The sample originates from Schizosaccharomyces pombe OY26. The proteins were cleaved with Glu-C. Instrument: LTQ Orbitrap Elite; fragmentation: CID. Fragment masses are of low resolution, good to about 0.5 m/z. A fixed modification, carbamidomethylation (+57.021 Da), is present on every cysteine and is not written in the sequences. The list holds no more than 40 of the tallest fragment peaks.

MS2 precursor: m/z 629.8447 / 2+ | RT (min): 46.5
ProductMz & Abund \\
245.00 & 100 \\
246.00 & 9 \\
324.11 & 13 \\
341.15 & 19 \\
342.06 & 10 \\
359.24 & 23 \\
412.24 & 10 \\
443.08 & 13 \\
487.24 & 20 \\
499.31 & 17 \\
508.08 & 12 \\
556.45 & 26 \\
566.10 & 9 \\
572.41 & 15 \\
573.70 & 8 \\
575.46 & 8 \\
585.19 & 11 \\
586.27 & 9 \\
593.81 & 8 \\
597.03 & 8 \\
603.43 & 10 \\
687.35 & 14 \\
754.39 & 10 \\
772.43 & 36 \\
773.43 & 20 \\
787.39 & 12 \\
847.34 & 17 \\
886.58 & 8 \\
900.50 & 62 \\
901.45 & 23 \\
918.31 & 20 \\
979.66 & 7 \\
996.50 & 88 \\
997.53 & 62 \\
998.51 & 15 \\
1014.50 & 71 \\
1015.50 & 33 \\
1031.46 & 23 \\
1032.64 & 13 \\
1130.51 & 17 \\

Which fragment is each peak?
y2 +PE at 245.00; y3 +N at 359.24; y4 +K at 487.24; y6 +SI at 687.35; y7 +C at 847.34; y8 +A at 918.31; y9 +L at 1031.46; y10 +V at 1130.51; b3 +KVL at 341.15; b4 +A at 412.24; b5 +C at 572.41; b7 +SI at 772.43; b8 +K at 900.50; b9 +N at 1014.50; b10^2 +P at 556.45; b3-NH3 at 324.11; b7-H2O at 754.39; b9-H2O at 996.50; b7 isotope at 773.43; b8 isotope at 901.45; b9-H2O isotope at 997.53; b9 isotope at 1015.50; y9 isotope at 1032.64

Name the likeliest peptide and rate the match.
KVLACSIKNPE (prob. 0.99)